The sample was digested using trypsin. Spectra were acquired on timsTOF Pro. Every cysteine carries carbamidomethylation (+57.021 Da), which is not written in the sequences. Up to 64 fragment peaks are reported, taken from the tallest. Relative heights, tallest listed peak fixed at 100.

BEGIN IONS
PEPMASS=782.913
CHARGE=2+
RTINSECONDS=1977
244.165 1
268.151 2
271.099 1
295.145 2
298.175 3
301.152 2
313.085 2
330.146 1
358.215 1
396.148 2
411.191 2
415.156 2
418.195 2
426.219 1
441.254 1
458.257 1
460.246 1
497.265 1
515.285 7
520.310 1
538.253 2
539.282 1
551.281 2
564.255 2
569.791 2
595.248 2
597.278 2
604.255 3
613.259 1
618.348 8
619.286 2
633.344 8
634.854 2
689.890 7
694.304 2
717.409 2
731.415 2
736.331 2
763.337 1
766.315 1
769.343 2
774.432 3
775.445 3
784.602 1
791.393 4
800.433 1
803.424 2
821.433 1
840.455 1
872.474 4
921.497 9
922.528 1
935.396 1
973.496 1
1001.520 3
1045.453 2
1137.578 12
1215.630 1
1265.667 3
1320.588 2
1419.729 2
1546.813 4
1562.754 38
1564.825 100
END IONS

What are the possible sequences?
GELKSEFGVELTGAK (99%)

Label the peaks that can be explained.
- 358.22: y4-H2O
- 497.27: b5-H2O
- 515.29: b5
- 618.35: y6
- 633.34: y12++
- 689.89: y13++
- 717.41: y7
- 774.43: y8
- 791.39: b7
- 921.50: y9
- 1137.58: y11
- 1265.67: y12
- 1564.83: precursor

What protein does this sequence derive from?
Stalk-specific protein X (stpX, A0A0H3C927), residues 303 to 317.

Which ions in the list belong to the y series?
y6, y7, y8, y9, y11, y12 and y13.

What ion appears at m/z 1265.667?
What appears at m/z 1265.667 is y12, namely the last 12 residues (KSEFGVELTGAK), charge 1+.